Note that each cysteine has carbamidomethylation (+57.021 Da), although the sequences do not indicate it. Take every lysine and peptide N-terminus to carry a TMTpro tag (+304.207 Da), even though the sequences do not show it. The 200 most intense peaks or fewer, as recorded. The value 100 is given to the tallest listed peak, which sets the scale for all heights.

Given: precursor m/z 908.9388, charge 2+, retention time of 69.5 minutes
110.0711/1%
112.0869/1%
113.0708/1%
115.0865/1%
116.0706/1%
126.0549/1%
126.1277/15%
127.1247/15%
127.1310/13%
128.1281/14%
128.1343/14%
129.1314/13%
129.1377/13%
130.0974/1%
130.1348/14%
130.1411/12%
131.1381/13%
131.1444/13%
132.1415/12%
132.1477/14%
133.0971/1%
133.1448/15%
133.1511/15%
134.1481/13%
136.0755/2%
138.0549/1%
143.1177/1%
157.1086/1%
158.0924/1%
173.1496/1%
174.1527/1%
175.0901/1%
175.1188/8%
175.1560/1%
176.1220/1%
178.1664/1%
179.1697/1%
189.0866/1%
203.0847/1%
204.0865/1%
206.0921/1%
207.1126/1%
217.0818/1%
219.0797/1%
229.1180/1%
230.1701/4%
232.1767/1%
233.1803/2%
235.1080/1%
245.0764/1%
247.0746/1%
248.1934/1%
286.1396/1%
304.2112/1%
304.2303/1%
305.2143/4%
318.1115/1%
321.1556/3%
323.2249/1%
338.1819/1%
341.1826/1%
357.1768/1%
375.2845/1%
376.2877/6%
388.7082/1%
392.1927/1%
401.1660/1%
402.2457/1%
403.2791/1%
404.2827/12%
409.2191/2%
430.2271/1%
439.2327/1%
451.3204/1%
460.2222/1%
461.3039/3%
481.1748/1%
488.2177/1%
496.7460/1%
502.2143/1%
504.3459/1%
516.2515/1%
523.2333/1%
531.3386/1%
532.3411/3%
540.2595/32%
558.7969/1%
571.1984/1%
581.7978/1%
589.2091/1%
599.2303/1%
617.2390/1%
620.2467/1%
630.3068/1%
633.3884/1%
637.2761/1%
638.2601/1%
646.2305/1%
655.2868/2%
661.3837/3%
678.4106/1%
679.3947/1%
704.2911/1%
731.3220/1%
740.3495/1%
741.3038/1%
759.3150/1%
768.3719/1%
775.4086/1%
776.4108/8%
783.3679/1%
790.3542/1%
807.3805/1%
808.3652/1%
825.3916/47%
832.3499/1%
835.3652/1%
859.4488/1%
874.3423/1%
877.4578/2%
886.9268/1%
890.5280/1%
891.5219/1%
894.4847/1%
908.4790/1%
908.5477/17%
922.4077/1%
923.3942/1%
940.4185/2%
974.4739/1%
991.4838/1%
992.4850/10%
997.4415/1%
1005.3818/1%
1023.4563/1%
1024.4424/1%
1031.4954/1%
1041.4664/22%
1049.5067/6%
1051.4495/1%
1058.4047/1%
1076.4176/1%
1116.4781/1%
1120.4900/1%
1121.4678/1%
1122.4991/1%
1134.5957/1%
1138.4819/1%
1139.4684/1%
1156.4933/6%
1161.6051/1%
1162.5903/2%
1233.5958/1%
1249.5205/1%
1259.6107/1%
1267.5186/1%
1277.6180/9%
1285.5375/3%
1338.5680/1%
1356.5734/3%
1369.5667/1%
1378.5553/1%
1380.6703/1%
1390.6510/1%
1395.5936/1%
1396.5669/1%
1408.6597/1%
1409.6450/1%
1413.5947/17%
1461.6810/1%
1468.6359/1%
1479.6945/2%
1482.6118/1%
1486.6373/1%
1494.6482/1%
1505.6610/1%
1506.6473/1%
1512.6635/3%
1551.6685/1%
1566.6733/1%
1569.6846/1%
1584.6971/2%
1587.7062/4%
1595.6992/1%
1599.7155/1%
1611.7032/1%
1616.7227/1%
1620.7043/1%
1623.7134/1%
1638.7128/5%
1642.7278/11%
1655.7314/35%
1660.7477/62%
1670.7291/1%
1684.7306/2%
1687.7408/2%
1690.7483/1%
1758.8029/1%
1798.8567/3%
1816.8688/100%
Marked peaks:
- y1, 175.12
- y2, 338.18
- y3, 409.22
- y4, 540.26
- y5, 655.29
- y6, 768.37
- y7, 825.39
- y8, 940.42
- y9, 1041.47
- y10, 1156.49
- y11, 1285.54
- y12, 1356.57
- y13, 1413.59
- b1, 404.28
- b2, 461.30
- b3, 532.34
- b4, 661.38
- b5, 776.41
- b6, 877.46
- b7, 992.49
- b8, 1049.51
- b9, 1162.59
- b10, 1277.62
- b11, 1408.66
- b12, 1479.69
- y1-H2O, 157.11
- y1-NH3, 158.09
- y2-NH3, 321.16
- y3-NH3, 392.19
- y4-NH3, 523.23
- y5-H2O, 637.28
- y5-NH3, 638.26
- y7-H2O, 807.38
- y7-NH3, 808.37
- y8-H2O, 922.41
- y8-NH3, 923.39
- y9-H2O, 1023.46
- y9-NH3, 1024.44
- y10-H2O, 1138.48
- y10-NH3, 1139.47
- y11-H2O, 1267.52
- y12-H2O, 1338.57
- y13-H2O, 1395.59
- y13-NH3, 1396.57
- b6-H2O, 859.45
- b7-H2O, 974.47
- b8-H2O, 1031.50
- b10-H2O, 1259.61
- b11-H2O, 1390.65
- b12-H2O, 1461.68
- a1, 376.29
- a3, 504.35
- a4, 633.39
- a9, 1134.60
- a11, 1380.67
- parent, 1816.87
- internal-MA-CO, 175.09
- internal-DT-CO, 189.09
- internal-MA, 203.08
- internal-AY-CO, 207.11
- internal-DT, 217.08
- internal-DM-CO, 219.08
- internal-ID, 229.12
- internal-AY, 235.11
- internal-ED, 245.08
- internal-DM, 247.07
- internal-DGI, 286.14
- internal-DMA, 318.11
- internal-DGID, 401.17
- internal-DMAY, 481.17
- Imm-R-NH3, 112.09
- Imm-Y, 136.08
- whole tag, 305.21
- reporter ion, 126.13
- reporter ion, 127.12
- reporter ion, 127.13
- reporter ion, 128.13
- reporter ion, 128.13
- reporter ion, 129.13
- reporter ion, 129.14
- reporter ion, 130.13
- reporter ion, 130.14
- reporter ion, 131.14
- reporter ion, 131.14
- reporter ion, 132.14
- reporter ion, 132.15
- reporter ion, 133.14
- reporter ion, 133.15
- reporter ion, 134.15
- y1 13C, 176.12
Proposed peptide: VGAEDTDGIDMAYR
Estimated probability: 99%
Runners-up: none
Calculated monoisotopic mass: 1815.8634 Da | Precursor error: -0.2 ppm | Protein match: Alanine--tRNA ligase, cytoplasmic (Aars1, P50475) | Residues: 283-296

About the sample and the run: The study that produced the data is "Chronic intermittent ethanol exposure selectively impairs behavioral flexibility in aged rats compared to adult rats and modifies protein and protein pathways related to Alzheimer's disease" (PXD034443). The specimen is from Rattus norvegicus. The protease used was trypsin. MS instrument: Q Exactive HF.